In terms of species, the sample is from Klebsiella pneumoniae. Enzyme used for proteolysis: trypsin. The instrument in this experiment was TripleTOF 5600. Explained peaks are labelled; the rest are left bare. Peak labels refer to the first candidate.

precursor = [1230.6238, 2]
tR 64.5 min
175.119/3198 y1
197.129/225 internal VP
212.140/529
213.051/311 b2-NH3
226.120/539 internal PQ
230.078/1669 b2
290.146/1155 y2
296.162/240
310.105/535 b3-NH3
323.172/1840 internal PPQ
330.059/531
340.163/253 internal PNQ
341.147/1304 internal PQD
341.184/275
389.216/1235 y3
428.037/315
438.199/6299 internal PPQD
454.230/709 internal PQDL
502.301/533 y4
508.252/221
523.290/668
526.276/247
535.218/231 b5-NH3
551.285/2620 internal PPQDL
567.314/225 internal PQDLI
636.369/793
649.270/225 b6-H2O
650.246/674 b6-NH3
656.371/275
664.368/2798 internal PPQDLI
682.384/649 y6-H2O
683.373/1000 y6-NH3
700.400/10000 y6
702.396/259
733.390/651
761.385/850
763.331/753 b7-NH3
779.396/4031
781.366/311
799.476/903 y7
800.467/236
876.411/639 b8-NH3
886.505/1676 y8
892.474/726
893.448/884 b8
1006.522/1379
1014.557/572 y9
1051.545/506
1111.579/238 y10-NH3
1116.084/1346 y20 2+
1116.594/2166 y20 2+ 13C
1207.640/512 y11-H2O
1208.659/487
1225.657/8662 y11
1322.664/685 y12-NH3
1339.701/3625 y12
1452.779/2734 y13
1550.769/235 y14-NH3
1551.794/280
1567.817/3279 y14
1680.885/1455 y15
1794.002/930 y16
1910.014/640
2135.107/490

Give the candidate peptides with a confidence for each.
1. DNPPQDLIDLNPNQSVPTLVDR (prob. 99%)

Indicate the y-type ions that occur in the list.
y1, y2, y3, y4, y6, y7, y8, y9, y11, y12, y13, y14, y15, y16 and y20.

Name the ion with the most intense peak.
Peak at m/z 700.400, assigned y6: the last 6 residues (PTLVDR), charge 1+.